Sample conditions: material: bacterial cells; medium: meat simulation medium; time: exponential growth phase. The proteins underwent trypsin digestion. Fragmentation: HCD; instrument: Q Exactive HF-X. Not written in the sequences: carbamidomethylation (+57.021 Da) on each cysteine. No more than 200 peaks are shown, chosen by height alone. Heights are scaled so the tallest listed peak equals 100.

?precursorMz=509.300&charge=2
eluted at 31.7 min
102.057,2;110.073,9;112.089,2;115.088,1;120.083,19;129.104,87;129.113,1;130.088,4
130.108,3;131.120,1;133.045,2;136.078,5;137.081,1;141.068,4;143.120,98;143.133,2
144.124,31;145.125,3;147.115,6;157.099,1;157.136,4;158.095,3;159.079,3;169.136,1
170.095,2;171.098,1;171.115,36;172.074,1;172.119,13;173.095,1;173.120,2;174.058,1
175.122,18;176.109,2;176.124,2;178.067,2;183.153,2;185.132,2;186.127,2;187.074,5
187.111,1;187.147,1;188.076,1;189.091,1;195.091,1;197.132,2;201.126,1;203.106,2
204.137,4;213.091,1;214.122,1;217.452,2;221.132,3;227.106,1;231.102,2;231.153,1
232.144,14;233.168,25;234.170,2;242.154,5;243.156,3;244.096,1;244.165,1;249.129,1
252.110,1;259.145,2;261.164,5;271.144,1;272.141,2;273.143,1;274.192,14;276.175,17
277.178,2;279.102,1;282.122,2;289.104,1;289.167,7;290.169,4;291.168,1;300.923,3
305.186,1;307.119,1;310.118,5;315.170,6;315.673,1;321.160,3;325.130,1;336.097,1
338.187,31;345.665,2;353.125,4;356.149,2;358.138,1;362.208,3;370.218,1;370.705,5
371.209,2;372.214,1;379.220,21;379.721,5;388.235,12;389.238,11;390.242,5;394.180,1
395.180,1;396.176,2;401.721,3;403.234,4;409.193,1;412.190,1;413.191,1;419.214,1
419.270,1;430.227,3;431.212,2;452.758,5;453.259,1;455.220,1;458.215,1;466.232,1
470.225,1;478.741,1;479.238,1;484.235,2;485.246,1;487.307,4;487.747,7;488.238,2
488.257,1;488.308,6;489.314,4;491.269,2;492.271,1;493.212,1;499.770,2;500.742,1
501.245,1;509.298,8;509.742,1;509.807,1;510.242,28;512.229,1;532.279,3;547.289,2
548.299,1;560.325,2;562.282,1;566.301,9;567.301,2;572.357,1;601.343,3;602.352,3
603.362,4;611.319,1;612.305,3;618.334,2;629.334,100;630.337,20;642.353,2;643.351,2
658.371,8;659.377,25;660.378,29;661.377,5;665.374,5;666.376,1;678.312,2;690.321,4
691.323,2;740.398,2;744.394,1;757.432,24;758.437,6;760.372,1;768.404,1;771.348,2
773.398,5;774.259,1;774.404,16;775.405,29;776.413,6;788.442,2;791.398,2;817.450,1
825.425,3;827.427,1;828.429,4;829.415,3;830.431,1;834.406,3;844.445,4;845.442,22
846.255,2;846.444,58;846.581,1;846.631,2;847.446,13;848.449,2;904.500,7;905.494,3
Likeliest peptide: IFKPEEVR 0.99
Modified residues: none
Calculated mass: 1016.5655 Da
Intensity explained: 26%
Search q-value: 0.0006
Taxon: Carnobacterium divergens
Precursor neutral mass: 1016.585 Da
Assigned peaks:
E immonium 102.057
R-NH3 immonium 112.089
F immonium 120.083
y1-NH3 158.095
y1 175.122
y1 M+1 176.124
a2 233.168
a2 M+1 234.170
b2 261.164
y2 274.192
y5²⁺ 315.170
y5²⁺ M+1 315.673
int. PEE 356.149
y6-H2O²⁺ 370.218
y6-NH3²⁺ 370.705
y6-NH3²⁺ M+1 371.209
y6²⁺ 379.220
y6²⁺ M+1 379.721
y3 403.234
y7²⁺ 452.758
y7²⁺ M+1 453.259
int. PEEV 455.220
precursor²⁺ 509.298
y4 532.279
y5-H2O 611.319
y5-NH3 612.305
y5 629.334
y5 M+1 630.337
y6-NH3 740.398
y6 757.432
y6 M+1 758.437
y7 904.500
Likely also present: GIADGNVVNR, 2+, precursor 507.78. Ions: b2 171.115, b3 242.154, y2 289.167, y3 388.235, y4 487.307, y6 658.371, y7 773.398, y8 844.445